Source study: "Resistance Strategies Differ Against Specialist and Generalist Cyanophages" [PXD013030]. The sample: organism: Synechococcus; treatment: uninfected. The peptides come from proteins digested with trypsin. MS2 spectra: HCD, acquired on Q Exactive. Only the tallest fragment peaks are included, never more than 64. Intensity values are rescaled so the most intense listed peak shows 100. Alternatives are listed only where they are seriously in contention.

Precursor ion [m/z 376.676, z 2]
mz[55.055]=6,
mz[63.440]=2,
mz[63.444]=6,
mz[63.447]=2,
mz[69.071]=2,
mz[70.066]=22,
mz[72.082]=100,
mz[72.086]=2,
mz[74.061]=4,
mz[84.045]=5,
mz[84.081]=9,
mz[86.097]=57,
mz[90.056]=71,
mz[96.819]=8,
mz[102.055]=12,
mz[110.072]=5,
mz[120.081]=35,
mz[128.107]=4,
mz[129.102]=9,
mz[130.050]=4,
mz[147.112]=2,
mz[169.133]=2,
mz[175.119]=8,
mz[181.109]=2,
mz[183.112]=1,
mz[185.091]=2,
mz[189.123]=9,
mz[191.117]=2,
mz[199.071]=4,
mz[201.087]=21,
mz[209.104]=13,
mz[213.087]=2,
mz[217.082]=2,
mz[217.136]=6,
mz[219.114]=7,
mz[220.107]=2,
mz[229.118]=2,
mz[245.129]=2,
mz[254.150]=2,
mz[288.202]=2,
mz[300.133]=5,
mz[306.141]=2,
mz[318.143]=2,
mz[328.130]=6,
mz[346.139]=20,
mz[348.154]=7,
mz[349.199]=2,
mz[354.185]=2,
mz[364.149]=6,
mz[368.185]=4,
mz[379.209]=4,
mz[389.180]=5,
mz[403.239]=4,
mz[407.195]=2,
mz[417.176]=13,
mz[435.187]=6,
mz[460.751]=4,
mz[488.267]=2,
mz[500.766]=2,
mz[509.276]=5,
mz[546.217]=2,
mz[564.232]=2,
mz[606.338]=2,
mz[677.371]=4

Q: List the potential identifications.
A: ESFAEVA
Match probability: 98%

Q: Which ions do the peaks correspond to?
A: 72.08: imm. V | 84.05: imm. E-H2O | 90.06: y1 | 102.06: a1 | 120.08: imm. F | 189.12: y2 | 191.12: internal FA-CO | 199.07: b2-H2O | 201.09: internal AE | 217.08: b2 | 219.11: internal FA | 229.12: internal EV | 346.14: b3-H2O | 348.15: internal FAE | 364.15: b3 | 407.20: a4 | 417.18: b4-H2O | 435.19: b4 | 546.22: b5-H2O | 564.23: b5

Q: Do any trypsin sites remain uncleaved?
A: No.

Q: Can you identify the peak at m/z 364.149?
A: m/z 364.149: b3, the first 3 residues (ESF), charge 1+.